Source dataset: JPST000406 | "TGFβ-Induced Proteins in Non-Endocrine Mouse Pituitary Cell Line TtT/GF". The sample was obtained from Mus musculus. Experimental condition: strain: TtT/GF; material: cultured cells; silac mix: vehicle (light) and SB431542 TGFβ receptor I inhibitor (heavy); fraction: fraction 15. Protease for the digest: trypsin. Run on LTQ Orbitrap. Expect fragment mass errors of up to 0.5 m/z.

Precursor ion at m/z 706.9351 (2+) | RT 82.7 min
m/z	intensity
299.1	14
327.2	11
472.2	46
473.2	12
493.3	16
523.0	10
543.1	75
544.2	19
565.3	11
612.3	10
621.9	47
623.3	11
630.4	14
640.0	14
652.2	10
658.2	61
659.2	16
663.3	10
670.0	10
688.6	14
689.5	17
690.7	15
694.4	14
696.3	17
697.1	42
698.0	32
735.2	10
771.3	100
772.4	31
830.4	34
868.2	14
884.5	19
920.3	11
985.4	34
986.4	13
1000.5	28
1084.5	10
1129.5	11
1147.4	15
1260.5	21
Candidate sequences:
- LGIEGLSLHNILK[Label:13C(6)] (confidence 99%)
Modifications: a heavy SILAC label on K13
Error: +4.4 ppm
Explained intensity: 30%
Protein match: UDP-glucose:glycoprotein glucosyltransferase 1 (Uggt1, Q6P5E4)
Protein positions: 427-439
Residues whose order the peaks leave open: L1-G2, N10-I11
Fragment assignments:
299.1	14	none
327.2	11	none
472.2	46	y(8)++
473.2	12	none
493.3	16	y(4)
523.0	10	none
543.1	75	none
544.2	19	none
565.3	11	none
612.3	10	y(5)-H2O
621.9	47	y(11)++
623.3	11	none
630.4	14	y(5)
640.0	14	none
652.2	10	b(7)-H2O
658.2	61	none
659.2	16	none
663.3	10	none
670.0	10	b(7)
688.6	14	none
689.5	17	none
690.7	15	none
694.4	14	none
696.3	17	none
697.1	42	none
698.0	32	none
735.2	10	none
771.3	100	none
772.4	31	none
830.4	34	y(7)
868.2	14	none
884.5	19	none
920.3	11	b(9)
985.4	34	none
986.4	13	none
1000.5	28	y(9)
1084.5	10	none
1129.5	11	y(10)
1147.4	15	b(11)
1260.5	21	b(12)